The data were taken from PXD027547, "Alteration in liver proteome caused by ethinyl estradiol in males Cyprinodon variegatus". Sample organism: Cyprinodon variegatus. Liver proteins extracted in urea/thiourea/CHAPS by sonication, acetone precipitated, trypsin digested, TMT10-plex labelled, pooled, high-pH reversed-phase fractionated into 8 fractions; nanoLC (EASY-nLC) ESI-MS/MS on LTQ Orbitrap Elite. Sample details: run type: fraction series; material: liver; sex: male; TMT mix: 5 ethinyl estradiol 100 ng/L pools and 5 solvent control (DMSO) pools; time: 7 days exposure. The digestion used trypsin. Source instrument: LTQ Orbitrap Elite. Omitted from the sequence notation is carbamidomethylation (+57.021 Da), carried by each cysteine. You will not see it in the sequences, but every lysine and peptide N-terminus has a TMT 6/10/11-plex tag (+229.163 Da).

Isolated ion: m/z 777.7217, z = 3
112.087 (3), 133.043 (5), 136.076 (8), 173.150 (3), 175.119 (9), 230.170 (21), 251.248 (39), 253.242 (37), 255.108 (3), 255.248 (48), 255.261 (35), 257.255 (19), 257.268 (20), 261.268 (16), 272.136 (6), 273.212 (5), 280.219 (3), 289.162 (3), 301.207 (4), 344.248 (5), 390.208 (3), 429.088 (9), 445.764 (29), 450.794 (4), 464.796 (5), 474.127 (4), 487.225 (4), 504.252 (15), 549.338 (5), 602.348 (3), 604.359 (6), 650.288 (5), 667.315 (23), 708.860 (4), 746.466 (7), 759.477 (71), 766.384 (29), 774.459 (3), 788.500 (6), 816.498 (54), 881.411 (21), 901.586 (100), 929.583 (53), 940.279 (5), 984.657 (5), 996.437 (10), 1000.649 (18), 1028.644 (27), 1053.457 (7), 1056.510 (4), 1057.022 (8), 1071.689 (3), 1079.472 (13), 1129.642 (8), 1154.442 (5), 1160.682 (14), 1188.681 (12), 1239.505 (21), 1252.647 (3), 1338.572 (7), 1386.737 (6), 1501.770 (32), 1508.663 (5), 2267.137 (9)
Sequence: KGDGIVCM(+15.99)DDVYGGTNR, 0.99
Modified residues: oxidation on M8 | Calculated monoisotopic mass: 2330.1401 Da | Matched intensity: 61% | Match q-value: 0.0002 | Protein: Cystathionine gamma-lyase (A0A3Q2CUV2) | Position in protein: 108-124 | Taxon: Cyprinodon variegatus
Marked peaks:
imm R-NH3 112.087
imm C(cam) 133.043
imm Y 136.076
y1 175.119
whole tag 230.170
y2-NH3 272.136
y2 289.162
y3 390.208
y5-NH3 487.225
y5 504.252
y6-NH3 650.288
y6 667.315
b3 759.477
y7 766.384
a4 788.500
b4 816.498
y8 881.411
a5 901.586
b5 929.583
y9 996.437
a6 1000.649
b6 1028.644
y10-CH4SO 1079.472
a7 1160.682
b7 1188.681
y11-CH4SO 1239.505
y12-CH4SO 1338.572
b9-CH4SO 1386.737
b10-CH4SO 1501.770